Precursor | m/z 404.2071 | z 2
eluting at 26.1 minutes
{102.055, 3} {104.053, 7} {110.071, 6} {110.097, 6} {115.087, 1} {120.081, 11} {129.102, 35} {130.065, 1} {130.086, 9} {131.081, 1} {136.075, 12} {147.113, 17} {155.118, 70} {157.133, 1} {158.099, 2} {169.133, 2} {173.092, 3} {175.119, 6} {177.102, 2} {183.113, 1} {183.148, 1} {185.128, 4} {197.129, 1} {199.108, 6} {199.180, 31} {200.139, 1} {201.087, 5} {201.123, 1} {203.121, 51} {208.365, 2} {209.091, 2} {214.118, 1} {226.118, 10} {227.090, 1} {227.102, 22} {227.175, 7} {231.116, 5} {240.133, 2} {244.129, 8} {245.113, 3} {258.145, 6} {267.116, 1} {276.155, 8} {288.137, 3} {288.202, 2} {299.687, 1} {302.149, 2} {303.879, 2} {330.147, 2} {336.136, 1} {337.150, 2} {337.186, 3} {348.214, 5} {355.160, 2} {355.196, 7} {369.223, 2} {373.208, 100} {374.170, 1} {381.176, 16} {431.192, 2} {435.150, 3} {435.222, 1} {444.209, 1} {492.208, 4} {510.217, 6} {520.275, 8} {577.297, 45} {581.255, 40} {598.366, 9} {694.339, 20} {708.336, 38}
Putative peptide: VMGFPEK [99%]
Calculated monoisotopic mass: 806.3997 Da | Mass error: -0.0 ppm | Share of listed intensity explained: 55% | Backbone bonds with an ion: 6 of 6 | Protein: Intermembrane lipid transfer protein VPS13C (VPS13C, Q709C8) | Observed mass: 806.400 Da | Order not fixed by the main ion series: none
Annotation: y1 +K (147.11); y2 +E (276.16); y3 +P (373.21); y4 +F (520.28); y5 +G (577.30); y6 +M (708.34); b2 +VM (231.12); b3 +G (288.14); y1-H2O (129.10); y1-NH3 (130.09); y2-H2O (258.15); y3-H2O (355.20); a2 (203.12); PE-CO internal (199.11); PE-H2O internal (209.09); PE internal (227.10); GFP internal (302.15); MGF internal (336.14); FPE internal (374.17); GFPE internal (431.19); Imm-E (102.06); Imm-M (104.05); Imm-F (120.08)

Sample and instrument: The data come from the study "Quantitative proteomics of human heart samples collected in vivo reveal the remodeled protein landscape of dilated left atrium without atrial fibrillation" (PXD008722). Sample source (organism): Homo sapiens. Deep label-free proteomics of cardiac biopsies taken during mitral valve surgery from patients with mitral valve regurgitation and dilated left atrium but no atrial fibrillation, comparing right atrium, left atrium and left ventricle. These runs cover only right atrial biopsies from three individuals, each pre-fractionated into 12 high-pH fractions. The sample: material: right atrium biopsy; clinical group: mitral valve regurgitation; fraction: 10. Enzyme: trypsin. The measurements used Q Exactive as the mass spectrometer and HCD for fragmentation.